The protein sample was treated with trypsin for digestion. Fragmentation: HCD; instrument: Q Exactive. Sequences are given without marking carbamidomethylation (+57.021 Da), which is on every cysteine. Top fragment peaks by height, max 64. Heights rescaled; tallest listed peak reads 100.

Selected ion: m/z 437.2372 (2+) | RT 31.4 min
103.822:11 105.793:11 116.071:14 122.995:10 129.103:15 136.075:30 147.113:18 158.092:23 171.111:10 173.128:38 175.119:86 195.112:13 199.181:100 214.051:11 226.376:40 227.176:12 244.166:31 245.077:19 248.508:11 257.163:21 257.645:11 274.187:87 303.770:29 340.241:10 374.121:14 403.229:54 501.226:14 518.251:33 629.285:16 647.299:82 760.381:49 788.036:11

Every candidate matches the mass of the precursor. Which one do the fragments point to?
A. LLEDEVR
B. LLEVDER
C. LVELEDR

The peptide is LLEDEVR (A). Matches (b and y ions) = 7 for A, 5 for B and 2 for C.

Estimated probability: 99%
Fragment ions:
175.119 y1
274.187 y2
403.229 y3
518.251 y4
647.299 y5
760.381 y6
227.176 b2
158.092 y1-NH3
257.163 y2-NH3
501.226 y4-NH3
629.285 y5-H2O
199.181 a2
245.077 ED internal
374.121 EDE internal